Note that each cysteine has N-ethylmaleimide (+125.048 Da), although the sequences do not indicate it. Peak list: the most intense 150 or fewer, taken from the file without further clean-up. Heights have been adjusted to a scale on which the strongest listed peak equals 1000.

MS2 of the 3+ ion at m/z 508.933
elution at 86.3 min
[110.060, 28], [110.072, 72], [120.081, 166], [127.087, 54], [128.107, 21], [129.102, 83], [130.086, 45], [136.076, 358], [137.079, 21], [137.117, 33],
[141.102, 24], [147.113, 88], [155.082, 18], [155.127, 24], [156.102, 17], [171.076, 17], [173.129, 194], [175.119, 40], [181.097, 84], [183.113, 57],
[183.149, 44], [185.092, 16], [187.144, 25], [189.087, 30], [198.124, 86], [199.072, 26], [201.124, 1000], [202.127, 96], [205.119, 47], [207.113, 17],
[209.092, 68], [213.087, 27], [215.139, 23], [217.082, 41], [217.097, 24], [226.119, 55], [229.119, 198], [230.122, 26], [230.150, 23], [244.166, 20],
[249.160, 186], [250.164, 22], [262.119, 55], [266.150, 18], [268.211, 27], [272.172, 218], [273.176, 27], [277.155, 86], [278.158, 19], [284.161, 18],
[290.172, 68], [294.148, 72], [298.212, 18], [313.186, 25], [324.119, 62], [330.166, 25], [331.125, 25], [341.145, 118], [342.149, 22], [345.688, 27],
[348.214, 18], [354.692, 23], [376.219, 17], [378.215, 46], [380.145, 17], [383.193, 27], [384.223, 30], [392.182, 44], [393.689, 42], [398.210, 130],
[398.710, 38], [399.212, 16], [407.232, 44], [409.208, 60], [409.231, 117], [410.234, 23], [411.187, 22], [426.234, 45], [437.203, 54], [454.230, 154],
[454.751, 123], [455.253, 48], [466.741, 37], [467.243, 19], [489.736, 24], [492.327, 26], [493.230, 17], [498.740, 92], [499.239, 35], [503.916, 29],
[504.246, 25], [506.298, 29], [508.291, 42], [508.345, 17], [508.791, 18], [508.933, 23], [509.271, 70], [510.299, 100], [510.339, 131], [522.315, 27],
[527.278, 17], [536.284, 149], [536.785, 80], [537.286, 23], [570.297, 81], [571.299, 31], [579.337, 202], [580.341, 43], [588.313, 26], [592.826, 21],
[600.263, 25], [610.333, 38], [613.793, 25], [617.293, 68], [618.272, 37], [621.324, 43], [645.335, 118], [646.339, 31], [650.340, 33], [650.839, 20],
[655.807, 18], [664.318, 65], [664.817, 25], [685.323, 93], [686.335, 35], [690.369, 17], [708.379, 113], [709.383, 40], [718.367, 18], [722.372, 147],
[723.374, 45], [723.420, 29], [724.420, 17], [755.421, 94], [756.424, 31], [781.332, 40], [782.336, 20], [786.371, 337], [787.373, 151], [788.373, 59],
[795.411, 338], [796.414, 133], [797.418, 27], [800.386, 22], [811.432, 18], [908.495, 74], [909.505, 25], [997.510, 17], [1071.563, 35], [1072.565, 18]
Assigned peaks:
m/z 110.072: imm(H)
m/z 127.087: a1
m/z 136.076: imm(Y)
m/z 137.079: imm(Y)+i
m/z 155.082: b1
m/z 175.119: y1
m/z 198.124: a2
m/z 205.119: y3^2
m/z 209.092: b2-17
m/z 226.119: b2
m/z 272.172: y2
m/z 273.176: y2+i
m/z 290.172: y5^2
m/z 324.119: b3-17
m/z 330.166: internal LSE
m/z 341.145: b3
m/z 342.149: b3+i
m/z 345.688: y6-18^2
m/z 354.692: y6^2
m/z 392.182: internal DIY
m/z 398.210: y7^2
m/z 398.710: y7^2+i
m/z 399.212: y7^2+2i
m/z 409.231: y3
m/z 410.234: y3+i
m/z 426.234: a4
m/z 437.203: b4-17
m/z 454.230: b4
m/z 454.751: y8^2
m/z 455.253: y8^2+i
m/z 493.230: internal YLSE
m/z 508.933: p^3
m/z 522.315: y4
m/z 527.278: y9-18^2
m/z 536.284: y9^2
m/z 536.785: y9^2+i
m/z 537.286: y9^2+2i
m/z 579.337: y5
m/z 580.341: y5+i
m/z 592.826: y10^2
m/z 600.263: b5-17
m/z 617.293: b5
m/z 650.340: y11^2
m/z 650.839: y11^2+i
m/z 690.369: y6-18
m/z 708.379: y6
m/z 709.383: y6+i
m/z 795.411: y7
m/z 796.414: y7+i
m/z 797.418: y7+2i
m/z 800.386: b7-17
m/z 908.495: y8
m/z 909.505: y8+i
m/z 1071.563: y9
m/z 1072.565: y9+i
Top candidate: [Delta:H(2)C(2)]-QADIYLSEGLHPR, 85%
PTMs: an acetaldehyde adduct on the N-terminus; Monoisotopic mass: 1523.7732 Da; Matched intensity: 40%; Stretches of unproven order: none

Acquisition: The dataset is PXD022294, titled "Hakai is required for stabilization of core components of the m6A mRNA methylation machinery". The biological source of the sample is Drosophila melanogaster. Proteolysis: trypsin. Fragment spectra were generated by HCD and measured on Q Exactive Plus.